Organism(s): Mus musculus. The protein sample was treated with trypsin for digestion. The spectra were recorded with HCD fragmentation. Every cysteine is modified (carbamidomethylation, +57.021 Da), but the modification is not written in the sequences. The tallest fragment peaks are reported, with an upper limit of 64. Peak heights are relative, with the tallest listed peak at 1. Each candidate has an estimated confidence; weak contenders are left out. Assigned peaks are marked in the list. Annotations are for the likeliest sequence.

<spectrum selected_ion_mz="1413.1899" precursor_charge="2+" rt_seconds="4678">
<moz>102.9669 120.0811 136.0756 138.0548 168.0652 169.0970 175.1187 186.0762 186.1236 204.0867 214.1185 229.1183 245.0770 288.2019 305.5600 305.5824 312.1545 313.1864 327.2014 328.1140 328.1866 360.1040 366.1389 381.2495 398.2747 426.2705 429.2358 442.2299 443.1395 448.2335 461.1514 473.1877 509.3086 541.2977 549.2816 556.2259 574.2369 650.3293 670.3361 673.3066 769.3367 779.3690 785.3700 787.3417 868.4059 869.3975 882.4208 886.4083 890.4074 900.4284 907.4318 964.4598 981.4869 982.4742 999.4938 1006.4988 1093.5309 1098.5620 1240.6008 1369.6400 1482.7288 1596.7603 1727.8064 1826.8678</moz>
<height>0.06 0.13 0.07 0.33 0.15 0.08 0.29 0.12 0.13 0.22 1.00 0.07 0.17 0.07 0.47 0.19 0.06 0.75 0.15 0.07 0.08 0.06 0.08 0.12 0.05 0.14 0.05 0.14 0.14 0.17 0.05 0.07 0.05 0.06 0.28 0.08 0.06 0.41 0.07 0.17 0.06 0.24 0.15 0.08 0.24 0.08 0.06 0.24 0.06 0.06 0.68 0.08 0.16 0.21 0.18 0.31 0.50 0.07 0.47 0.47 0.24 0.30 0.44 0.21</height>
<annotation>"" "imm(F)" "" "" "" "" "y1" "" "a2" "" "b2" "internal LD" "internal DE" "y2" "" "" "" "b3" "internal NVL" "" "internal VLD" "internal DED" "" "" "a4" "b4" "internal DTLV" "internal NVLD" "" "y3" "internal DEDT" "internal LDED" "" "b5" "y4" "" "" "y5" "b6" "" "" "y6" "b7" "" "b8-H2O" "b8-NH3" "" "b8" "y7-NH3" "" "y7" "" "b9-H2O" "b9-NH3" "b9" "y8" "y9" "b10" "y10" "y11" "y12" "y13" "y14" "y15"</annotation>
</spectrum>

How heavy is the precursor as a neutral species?
Take the m/z, subtract 1.00728, multiply what remains by 2, and you get 2824.365 Da.

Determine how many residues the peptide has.
Number of residues: 24.

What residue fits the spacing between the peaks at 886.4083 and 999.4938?
Difference 113.0855, in line with leucine or isoleucine (L/I) (residue mass 113.0841).

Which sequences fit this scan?
VNVLDEDTLVMNLEFSVQETTCLR
Chance of being right: 0.99

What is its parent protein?
Secreted phosphoprotein 24 (Spp2, Q8K1I3), residues 65 to 88.